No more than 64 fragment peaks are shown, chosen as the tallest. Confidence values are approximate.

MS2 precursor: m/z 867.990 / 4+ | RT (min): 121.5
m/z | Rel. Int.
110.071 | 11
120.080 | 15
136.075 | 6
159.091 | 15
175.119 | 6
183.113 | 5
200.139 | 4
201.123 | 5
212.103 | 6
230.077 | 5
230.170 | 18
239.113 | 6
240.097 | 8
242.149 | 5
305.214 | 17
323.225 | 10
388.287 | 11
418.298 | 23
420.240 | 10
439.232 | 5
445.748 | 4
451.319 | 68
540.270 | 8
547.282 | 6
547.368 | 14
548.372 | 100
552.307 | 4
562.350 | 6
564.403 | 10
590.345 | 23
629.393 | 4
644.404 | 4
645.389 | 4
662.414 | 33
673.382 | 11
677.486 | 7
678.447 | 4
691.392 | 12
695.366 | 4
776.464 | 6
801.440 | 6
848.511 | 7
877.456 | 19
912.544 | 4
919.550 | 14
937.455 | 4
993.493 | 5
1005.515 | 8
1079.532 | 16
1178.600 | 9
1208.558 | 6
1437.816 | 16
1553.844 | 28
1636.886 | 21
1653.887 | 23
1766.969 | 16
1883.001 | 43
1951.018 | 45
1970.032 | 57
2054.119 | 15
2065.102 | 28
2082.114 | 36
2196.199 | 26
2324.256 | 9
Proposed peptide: (+304.21)-DGLTQADK(+304.21)DTLDSLLQQVASVNPK(+304.21)
Assignment confidence: 99%
Formula: C132[13C]21H257N33[15N]6O50
Theoretical neutral mass: 3467.9293 Da
Cleavages seen: 13 of 23
Species: Mus musculus
Annotated peaks:
m/z 548.372: y2
m/z 451.319: y1
m/z 1951.018: b13-H2O
m/z 2082.114: b14
m/z 662.414: y3
m/z 2065.102: b14-NH3
m/z 1653.887: b10
m/z 590.345: b3
m/z 305.214: tag ion
m/z 1437.816: b8
m/z 1766.969: b11
m/z 2054.119: a14
m/z 919.550: y6
m/z 691.392: b4
m/z 673.382: b4-H2O
m/z 420.240: b1
m/z 1005.515: b7
m/z 848.511: y5
m/z 562.350: a3
m/z 801.440: b5-H2O
m/z 212.103: internal-NP
m/z 201.123: internal-SL
m/z 242.149: internal-LQ
m/z 183.113: internal-SL-H2O
m/z 645.389: y3-NH3
m/z 644.404: y3-H2O

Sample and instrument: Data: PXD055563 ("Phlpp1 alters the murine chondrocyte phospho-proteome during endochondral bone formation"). Sample origin: Mus musculus. Recorded for this sample: material: chondrocytes; extract: total protein (unenriched); fraction: 10. Protease for the digest: trypsin. Mass spectrometer: Orbitrap Fusion Lumos.